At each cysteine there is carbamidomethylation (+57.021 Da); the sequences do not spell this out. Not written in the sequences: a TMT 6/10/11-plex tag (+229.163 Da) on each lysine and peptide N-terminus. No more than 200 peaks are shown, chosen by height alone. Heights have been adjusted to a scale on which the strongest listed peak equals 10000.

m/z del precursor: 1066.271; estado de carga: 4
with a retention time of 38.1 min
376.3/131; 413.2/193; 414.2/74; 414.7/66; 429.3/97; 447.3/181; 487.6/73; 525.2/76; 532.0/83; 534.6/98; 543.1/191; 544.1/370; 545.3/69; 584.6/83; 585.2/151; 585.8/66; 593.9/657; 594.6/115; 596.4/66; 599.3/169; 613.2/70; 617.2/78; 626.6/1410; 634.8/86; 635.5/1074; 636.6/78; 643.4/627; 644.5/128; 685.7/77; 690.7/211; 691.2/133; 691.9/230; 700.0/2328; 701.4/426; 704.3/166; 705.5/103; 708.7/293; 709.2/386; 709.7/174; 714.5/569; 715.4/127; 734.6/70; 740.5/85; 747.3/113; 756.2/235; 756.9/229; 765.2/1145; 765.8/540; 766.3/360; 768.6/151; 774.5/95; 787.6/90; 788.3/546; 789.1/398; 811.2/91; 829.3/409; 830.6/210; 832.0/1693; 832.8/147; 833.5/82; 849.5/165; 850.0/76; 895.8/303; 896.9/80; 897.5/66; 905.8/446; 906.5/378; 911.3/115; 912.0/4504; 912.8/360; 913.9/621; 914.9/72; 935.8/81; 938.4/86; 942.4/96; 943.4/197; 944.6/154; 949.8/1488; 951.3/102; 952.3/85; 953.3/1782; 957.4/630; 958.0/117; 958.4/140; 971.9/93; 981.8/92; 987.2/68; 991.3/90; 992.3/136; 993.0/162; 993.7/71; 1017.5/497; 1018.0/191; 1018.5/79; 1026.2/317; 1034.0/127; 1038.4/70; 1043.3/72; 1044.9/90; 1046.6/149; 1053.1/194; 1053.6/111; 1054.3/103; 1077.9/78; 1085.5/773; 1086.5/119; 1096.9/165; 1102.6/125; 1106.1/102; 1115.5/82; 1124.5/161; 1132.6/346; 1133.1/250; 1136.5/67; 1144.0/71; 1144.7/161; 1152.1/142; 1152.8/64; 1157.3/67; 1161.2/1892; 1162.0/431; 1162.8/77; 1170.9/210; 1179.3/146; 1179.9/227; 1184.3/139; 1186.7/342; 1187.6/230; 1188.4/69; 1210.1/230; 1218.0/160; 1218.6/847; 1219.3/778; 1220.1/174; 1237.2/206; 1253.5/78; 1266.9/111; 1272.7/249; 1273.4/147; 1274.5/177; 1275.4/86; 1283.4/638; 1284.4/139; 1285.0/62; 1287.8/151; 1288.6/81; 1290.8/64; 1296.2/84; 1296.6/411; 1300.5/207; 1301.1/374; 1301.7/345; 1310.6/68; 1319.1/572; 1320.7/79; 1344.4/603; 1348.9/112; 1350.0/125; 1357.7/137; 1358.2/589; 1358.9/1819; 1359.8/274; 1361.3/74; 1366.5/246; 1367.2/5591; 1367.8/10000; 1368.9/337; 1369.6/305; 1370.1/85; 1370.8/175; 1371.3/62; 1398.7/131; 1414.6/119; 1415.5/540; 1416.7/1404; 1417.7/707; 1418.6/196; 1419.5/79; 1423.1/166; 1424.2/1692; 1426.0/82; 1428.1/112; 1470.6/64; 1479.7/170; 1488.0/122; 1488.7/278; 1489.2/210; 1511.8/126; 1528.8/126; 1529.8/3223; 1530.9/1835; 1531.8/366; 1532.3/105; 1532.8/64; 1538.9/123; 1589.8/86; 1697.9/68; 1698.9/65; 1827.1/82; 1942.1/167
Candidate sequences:
* QADVADQQTTELPAEN[Deamidated]GETENQSPASEEEKEAK: 90%
Formula: C168[13C]12H288N43[15N]3O72; Calculated monoisotopic mass: 4261.0602 Da; Intensity explained: 45%; Bond coverage: 14 of 32; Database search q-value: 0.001; Source protein: Non-histone chromosomal protein HMG-14 (Hmgn1, P18608); Protein positions: 62-94; Residues the ladder does not order: Q1-V4, T10-E11, P13-A14, E18-E20, N21-Q22, S23-K33
Peak identities:
y11^2+: 832.0
y13^2+ +NQ: 953.3
y16^2+ +ETE: 1132.6
y17^2+ +G: 1161.2
y18^2+ +N[Deamidated]: 1218.6
y19^2+ +E: 1283.4
y21^2+ +PA: 1367.2
y21^3+: 912.0
y22^3+ +L: 949.8
b4: 643.4
b5 +A: 714.5
b6 +D: 829.3
b7 +Q: 957.4
b8 +Q: 1085.5
b9 +T: 1186.7
b11 +TE: 1416.7
b12 +L: 1529.8
b22^2+: 1300.5
y21-H2O^2+: 1358.2
y21-NH3^2+: 1358.9
b10-H2O^2+: 635.5
b11-H2O^2+: 700.0
b4 isotope: 644.5
b5 isotope: 715.4
b8 isotope: 1086.5
b9 isotope: 1187.6
b11 isotope: 1417.7
b12 isotope: 1530.9

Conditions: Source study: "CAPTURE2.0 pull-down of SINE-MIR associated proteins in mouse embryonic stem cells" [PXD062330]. The sample under study is from Mus musculus. The study asks which proteins associate with MIR (a SINE transposable element family) in mouse embryonic stem cells. Cell lines expressing biotinylated dCas9 with MIR-targeting sgRNAs were used for CAPTURE2.0 biotin pull-down, and the captured proteins were quantified by TMT-labelled mass spectrometry, with the conditions multiplexed in one run. Experimental condition: strain: embryonic stem cells; material: cells; extract: CAPTURE2.0 biotin pull-down (biotinylated dCas9 with MIR-targeting sgRNAs). The protease here was trypsin. The fragmentation method was CID, and the measurements were made on Orbitrap Eclipse. Fragment m/z values are accurate only to about 0.5.